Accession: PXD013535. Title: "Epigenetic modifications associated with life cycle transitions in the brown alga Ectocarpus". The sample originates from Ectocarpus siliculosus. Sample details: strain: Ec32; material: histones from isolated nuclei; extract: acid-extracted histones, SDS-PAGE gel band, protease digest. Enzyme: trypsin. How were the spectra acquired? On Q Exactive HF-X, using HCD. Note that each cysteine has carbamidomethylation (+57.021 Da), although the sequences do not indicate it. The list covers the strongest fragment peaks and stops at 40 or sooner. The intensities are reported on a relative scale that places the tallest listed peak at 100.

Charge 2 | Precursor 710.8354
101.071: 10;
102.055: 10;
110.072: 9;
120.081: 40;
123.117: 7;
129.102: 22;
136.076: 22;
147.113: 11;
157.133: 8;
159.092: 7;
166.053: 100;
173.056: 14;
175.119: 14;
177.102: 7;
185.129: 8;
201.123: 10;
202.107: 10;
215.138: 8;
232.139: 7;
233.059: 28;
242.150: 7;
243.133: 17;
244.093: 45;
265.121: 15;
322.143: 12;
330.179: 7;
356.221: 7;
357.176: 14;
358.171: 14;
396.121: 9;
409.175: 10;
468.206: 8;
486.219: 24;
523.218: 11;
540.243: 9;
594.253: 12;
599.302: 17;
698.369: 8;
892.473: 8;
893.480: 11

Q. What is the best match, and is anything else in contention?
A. DGALELVEAGGSGVM(ox)
Confidence in the match: confident

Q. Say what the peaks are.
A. imm. E (102.055), int. AL-28 (157.133), y1 (166.053), b2 (173.056), int. AL (185.129), y2-64 (201.123), int. LE-28 (215.138), int. GAL (242.150), int. LE (243.133), b3 (244.093), y2 (265.121), y3 (322.143), b4 (357.176), y4 (409.175), b5-18 (468.206), b5 (486.219), y6 (523.218), y7 (594.253), b6 (599.302), b7 (698.369)